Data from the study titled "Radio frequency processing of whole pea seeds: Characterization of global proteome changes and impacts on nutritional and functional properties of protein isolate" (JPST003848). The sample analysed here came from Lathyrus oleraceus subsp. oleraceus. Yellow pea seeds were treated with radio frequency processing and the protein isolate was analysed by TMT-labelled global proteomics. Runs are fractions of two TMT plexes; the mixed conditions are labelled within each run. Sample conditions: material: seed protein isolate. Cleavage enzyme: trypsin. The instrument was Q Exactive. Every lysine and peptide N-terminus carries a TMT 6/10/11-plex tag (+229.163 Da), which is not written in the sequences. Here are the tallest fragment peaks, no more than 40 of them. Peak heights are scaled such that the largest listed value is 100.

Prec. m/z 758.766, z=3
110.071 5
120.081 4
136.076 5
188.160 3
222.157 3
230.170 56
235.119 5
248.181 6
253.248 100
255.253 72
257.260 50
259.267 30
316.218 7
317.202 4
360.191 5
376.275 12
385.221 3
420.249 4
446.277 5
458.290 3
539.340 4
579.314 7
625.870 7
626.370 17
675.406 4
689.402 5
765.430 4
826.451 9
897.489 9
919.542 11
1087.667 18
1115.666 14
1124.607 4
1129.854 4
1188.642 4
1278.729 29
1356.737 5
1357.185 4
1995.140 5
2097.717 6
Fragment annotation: 376.275 is y1, 539.340 is y2, 626.370 is y3, 826.451 is y5, 897.489 is y6, 317.202 is b1, 919.542 is b4, 1115.666 is b6, 1278.729 is b7, 689.402 is b8^2+, 420.249 is a2, 1087.667 is a6, 360.191 is int PVY, 136.076 is Imm-Y, 230.170 is whole tag
Call: SMNKPVYVAAESYK
Confidence: almost certain, 99%
Modified residues: only the fixed ones | Molecular formula: C95[13C]12H171N20[15N]3O28S | Share of listed intensity explained: 37% | Bond coverage: 9 of 13 | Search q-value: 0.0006 | Protein: Translation initiation factor eIF2B subunit alpha (KIW84_045645, A0A9D4XJI3) | Organism: Pisum sativum | Neutral mass: 2273.276 Da | Order not shown by the fragments: M2-K4, P5-V6, A10-E11